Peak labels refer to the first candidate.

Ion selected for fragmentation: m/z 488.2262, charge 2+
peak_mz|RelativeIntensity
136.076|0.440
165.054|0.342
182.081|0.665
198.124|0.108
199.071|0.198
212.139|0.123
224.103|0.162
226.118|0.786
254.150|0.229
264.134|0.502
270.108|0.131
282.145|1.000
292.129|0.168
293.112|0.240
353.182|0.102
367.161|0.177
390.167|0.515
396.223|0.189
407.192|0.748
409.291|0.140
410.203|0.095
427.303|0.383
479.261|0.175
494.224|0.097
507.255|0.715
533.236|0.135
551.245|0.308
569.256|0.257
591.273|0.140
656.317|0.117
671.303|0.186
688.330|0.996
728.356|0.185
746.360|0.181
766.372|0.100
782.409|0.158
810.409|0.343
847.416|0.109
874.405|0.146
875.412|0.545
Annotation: 182.081 y1 +Y, 407.192 y3 +PQ, 494.224 y4 +S, 591.273 y5 +P, 688.330 y6 +P, 569.256 b6, 292.129 y2-18, 293.112 y2-17, 390.167 y3-17, 671.303 y6-17, 199.071 b2-18, 270.108 b3-18, 367.161 b4-18, 551.245 b6-18, 198.124 PQ-28 internal, 226.118 PQ internal, 264.134 PPS-18 internal, 282.145 PPS internal, 353.182 SAPP internal, 410.203 PSPQ internal, 507.255 PPSPQ internal, 136.076 immonium Y
Likeliest peptide: ESAPPSPQY
Estimated confidence: 99%
Also possible: nothing close
Calculated mass: 974.4345 Da
Mass error: +3.4 ppm
Bond coverage: 5 of 8
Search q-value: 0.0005
Protein: Gamma-glutamylcyclotransferase (GGCT, O75223)
Taxon: Homo sapiens

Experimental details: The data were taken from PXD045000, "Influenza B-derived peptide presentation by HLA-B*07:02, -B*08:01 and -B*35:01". organism=Homo sapiens. Sample conditions: strain: C1R.B*35:01; material: B-lymphoblastoid cells; genotype: transfected with HLA-B*35:01; treatment: uninfected; extract: HLA class I peptides immunopurified with W6/32 antibody; fraction: pool 7. The experiment did not involve protease digestion of the sample. Acquired on Q Exactive.